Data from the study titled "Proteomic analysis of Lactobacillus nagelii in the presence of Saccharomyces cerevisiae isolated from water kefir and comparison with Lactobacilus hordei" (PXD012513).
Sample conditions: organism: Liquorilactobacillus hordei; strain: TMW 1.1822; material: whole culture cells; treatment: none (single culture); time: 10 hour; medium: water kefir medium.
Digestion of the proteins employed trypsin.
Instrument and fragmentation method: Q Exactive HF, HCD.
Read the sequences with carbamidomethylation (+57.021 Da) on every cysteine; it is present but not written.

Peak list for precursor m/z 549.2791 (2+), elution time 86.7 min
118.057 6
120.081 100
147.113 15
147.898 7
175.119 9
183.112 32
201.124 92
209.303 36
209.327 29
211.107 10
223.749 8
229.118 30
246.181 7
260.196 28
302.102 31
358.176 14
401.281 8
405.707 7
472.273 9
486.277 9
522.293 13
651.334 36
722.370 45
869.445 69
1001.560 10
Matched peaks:
147.113 → y1 +K
260.196 → y2 +L
522.293 → y4 +FD
651.334 → y5 +E
722.370 → y6 +A
869.445 → y7 +F
229.118 → b2 +EV
211.107 → b2-H2O
358.176 → b3-H2O
201.124 → a2
120.081 → immonium F
Proposed sequence: EVFAEFDLK - 99%
Elemental formula: C52H76N10O16
Calculated mass: 1096.5441 Da
Matched intensity: 68%
Bond coverage: 6 of 8
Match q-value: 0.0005
From protein: ATP phosphoribosyltransferase regulatory subunit (hisZ, A0A3Q8C9W1)
Neutral mass: 1096.544 Da
Residues whose order the peaks leave open: E1-V2, F6-D7